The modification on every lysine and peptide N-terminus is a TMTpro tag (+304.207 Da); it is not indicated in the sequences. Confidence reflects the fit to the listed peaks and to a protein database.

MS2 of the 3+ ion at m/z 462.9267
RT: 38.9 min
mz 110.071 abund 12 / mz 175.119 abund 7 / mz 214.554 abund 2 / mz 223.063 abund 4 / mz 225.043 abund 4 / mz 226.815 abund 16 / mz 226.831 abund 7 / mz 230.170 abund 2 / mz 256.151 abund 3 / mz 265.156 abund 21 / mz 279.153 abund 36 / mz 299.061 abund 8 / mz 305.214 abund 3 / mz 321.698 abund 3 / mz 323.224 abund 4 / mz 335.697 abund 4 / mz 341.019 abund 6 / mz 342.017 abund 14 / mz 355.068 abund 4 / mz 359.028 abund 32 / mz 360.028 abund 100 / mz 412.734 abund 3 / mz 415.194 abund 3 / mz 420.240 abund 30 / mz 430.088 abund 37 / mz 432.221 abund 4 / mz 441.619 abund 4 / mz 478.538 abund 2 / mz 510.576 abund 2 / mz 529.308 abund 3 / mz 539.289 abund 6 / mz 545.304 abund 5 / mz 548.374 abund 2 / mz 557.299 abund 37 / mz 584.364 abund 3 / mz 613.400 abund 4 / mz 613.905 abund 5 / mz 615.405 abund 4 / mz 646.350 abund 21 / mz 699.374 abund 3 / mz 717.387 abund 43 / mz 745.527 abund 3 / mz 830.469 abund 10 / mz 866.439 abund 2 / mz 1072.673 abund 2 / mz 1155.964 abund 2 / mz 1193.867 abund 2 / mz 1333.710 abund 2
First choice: N(+0.98)HIATLQER
ID confidence: very high
Elemental formula: C53[13C]7H100N16[15N]2O19; Monoisotopic mass: 1385.7588 Da; Precursor mass error: -0.4 ppm; Bond coverage: 7 of 8; Measured neutral mass: 1385.758 Da; Order taken from the database: Q7-E8
Marked peaks:
mz 110.071 abund 12 (Imm-H) / mz 175.119 abund 7 (y1) / mz 214.554 abund 2 (?) / mz 223.063 abund 4 (?) / mz 225.043 abund 4 (?) / mz 226.815 abund 16 (?) / mz 226.831 abund 7 (?) / mz 230.170 abund 2 (?) / mz 256.151 abund 3 (?) / mz 265.156 abund 21 (?) / mz 279.153 abund 36 (b2^2) / mz 299.061 abund 8 (?) / mz 305.214 abund 3 (intact tag) / mz 321.698 abund 3 (?) / mz 323.224 abund 4 (?) / mz 335.697 abund 4 (b3^2) / mz 341.019 abund 6 (?) / mz 342.017 abund 14 (?) / mz 355.068 abund 4 (?) / mz 359.028 abund 32 (?) / mz 360.028 abund 100 (?) / mz 412.734 abund 3 (b5-H2O^2) / mz 415.194 abund 3 (y3-NH3) / mz 420.240 abund 30 (b1) / mz 430.088 abund 37 (?) / mz 432.221 abund 4 (y3) / mz 441.619 abund 4 (?) / mz 478.538 abund 2 (?) / mz 510.576 abund 2 (?) / mz 529.308 abund 3 (a2) / mz 539.289 abund 6 (b2-H2O) / mz 545.304 abund 5 (y4) / mz 548.374 abund 2 (?) / mz 557.299 abund 37 (b2) / mz 584.364 abund 3 (?) / mz 613.400 abund 4 (?) / mz 613.905 abund 5 (?) / mz 615.405 abund 4 (?) / mz 646.350 abund 21 (y5) / mz 699.374 abund 3 (y6-H2O) / mz 717.387 abund 43 (y6) / mz 745.527 abund 3 (?) / mz 830.469 abund 10 (y7) / mz 866.439 abund 2 (?) / mz 1072.673 abund 2 (?) / mz 1155.964 abund 2 (?) / mz 1193.867 abund 2 (?) / mz 1333.710 abund 2 (?)

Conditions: Cleavage enzyme: trypsin. MS/MS acquired on Orbitrap Fusion Lumos.